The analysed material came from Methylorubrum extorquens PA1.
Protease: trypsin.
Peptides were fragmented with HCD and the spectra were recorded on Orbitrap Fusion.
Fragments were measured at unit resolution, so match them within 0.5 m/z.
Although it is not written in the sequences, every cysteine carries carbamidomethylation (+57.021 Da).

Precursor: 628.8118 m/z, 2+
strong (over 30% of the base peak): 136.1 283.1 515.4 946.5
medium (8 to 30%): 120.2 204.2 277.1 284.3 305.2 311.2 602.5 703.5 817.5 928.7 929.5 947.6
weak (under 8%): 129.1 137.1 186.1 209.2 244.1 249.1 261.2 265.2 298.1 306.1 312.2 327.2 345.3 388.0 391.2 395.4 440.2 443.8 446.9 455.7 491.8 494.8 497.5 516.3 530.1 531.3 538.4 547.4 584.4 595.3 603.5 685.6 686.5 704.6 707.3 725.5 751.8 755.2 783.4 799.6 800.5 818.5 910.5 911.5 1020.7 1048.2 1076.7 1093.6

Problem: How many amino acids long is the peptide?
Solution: The peptide has 11 residues.

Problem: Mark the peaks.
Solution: 204.2 is y2+, 305.2 is y3+, 515.4 is y5+, 602.5 is y6+, 703.5 is y7+, 817.5 is y8+, 946.5 is y9+, 1093.6 is y10+, 547.4 is y10++, 311.2 is b2+, 440.2 is b3+, 129.1 is y1-H2O+, 186.1 is y2-H2O+, 584.4 is y6-H2O+, 800.5 is y8-NH3+, 283.1 is a2+, 120.2 is immonium F, 516.3 is y5+ isotope, 603.5 is y6+ isotope, 704.6 is y7+ isotope, 818.5 is y8+ isotope, 947.6 is y9+ isotope

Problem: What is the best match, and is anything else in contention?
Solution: YFENTSPITGK
Chance of being right: 0.99
Not ruled out: -